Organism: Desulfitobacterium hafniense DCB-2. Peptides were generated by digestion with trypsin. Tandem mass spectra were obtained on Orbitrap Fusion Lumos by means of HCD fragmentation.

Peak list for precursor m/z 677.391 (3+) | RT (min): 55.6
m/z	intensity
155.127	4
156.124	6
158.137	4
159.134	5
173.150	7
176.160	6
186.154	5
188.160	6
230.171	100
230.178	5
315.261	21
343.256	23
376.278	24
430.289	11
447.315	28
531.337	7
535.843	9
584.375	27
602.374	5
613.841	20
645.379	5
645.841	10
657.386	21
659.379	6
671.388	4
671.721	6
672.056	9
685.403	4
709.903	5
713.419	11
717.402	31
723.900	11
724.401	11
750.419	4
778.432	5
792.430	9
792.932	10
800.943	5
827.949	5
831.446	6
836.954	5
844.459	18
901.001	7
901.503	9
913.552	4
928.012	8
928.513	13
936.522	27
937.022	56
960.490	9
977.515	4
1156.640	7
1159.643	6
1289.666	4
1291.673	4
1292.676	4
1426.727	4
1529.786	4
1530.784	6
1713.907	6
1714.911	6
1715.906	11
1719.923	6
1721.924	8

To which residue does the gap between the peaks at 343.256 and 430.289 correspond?
Gap: 87.033 | Match: serine (S) | Residue mass: 87.032

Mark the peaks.
376.28 y(1) +K(tmt); 447.32 y(2) +A; 584.38 y(3) +H; 713.42 y(4) +E; 535.84 y(5)²⁺ +K(tmt); 657.39 y(7)²⁺ +NE; 750.42 y(9)²⁺ +AD; 800.94 y(10)²⁺ +T; 844.46 y(11)²⁺ +S; 343.26 b(1) +(tmt)-I; 430.29 b(2) +S; 531.34 b(3) +T; 602.37 b(4) +A; 717.40 b(5) +D; 831.45 b(6) +N; 960.49 b(7) +E; 659.38 b(8)²⁺ +K(tmt); 723.90 b(9)²⁺ +E; 792.43 b(10)²⁺ +H; 827.95 b(11)²⁺ +A; 315.26 a(1); 671.39 parent-H2O³⁺; 671.72 parent-NH3³⁺; 230.17 tag ion; 672.06 parent-NH3³⁺ M+1; 724.40 b(9)²⁺ M+1; 792.93 b(10)²⁺ M+1

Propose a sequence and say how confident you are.
#1 (tmt)-ISTADNEK(tmt)EHAK(tmt), firm

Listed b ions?
b1, b2, b3, b4, b5, b6, b7, b8, b9, b10 and b11.

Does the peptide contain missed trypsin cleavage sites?
The missed-cleavage count is 1, with no cut after K8.

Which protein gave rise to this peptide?
Rubrerythrin (Dhaf_0382, B8G1S6), residues 46 to 57.

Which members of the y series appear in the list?
y1, y2, y3, y4, y5, y7, y9, y10 and y11.